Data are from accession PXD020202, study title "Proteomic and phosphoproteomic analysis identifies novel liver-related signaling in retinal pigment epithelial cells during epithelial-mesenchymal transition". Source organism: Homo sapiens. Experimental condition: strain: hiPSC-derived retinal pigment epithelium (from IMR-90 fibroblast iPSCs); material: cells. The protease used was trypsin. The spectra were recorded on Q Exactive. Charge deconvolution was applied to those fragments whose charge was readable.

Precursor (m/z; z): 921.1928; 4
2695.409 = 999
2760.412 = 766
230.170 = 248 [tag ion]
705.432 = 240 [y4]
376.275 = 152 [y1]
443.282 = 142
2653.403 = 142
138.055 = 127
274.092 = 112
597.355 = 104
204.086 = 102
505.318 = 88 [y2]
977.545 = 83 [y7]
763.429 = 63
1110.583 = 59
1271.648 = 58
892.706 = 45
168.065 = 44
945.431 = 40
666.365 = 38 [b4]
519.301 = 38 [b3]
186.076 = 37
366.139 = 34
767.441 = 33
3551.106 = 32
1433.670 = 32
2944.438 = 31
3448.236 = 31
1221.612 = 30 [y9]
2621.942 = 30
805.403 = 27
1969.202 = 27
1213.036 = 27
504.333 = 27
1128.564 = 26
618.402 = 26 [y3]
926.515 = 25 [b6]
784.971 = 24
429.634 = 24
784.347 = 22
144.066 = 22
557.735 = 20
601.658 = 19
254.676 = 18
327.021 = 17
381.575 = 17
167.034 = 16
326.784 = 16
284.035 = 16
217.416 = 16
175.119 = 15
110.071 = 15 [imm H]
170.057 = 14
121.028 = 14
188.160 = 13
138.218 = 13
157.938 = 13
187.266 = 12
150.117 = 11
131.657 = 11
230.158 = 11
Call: (tmt)-TTSFFLNS(ph)PEK(tmt)EHQEM(ox)DEGSQSLEK(tmt) (0.90)
Elemental formula: C147[13C]12H249N35[15N]3O57PS; Bonds covered: 9 of 24; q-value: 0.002; Protein: Protein ELYS (AHCTF1, Q8WYP5); Position in protein: 1276-1300; Taxon: Homo sapiens; Measured neutral mass: 3680.742 Da; Order not shown by the fragments: T1-S3, F5-L6, N7-M16, D17-E18, G19-Q21